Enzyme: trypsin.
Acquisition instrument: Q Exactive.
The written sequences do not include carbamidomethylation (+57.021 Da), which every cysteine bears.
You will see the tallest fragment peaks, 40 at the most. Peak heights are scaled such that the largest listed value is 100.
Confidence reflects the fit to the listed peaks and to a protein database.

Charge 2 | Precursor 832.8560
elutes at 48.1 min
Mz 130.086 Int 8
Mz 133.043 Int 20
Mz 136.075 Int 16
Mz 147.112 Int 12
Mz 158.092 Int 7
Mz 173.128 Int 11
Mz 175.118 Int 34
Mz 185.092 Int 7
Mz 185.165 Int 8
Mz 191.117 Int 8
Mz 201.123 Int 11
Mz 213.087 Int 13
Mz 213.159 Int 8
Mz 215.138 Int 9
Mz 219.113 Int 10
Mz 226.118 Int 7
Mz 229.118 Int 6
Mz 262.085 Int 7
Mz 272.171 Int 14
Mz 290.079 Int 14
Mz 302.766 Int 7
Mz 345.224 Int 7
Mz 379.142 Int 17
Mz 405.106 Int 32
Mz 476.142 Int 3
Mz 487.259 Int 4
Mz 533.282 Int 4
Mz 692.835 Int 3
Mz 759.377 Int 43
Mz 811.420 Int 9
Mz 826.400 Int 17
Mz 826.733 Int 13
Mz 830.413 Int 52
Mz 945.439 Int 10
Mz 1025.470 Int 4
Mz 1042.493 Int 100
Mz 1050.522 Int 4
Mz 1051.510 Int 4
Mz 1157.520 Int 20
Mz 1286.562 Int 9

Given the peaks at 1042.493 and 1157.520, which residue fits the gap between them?
Delta = 115.027; match: aspartate (D) (residue mass 115.027).

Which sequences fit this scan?
FACEDPDAPENFPR [secure]

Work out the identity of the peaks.
y9 1042.493
y7 830.413
y6 759.377
y1 175.118
internal CED 405.106
imm(C(cam)) 133.043
y10 1157.520
b3 379.142
y2 272.171
internal CE 290.079
internal DP 213.087
b2 219.113
y8 945.439
y11 1286.562
a2 191.117
internal DP-CO 185.092
y1-NH3 158.092
internal CE-CO 262.085
y4 533.282
y9-NH3 1025.470
internal ACED 476.142

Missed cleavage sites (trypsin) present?
Count: 0.

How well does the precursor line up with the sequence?
Theoretical m/z = 832.8541, thus error = +2.3 ppm.

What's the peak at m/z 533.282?
The m/z 533.282 peak is y4, meaning the last 4 residues (NFPR), charge 1+.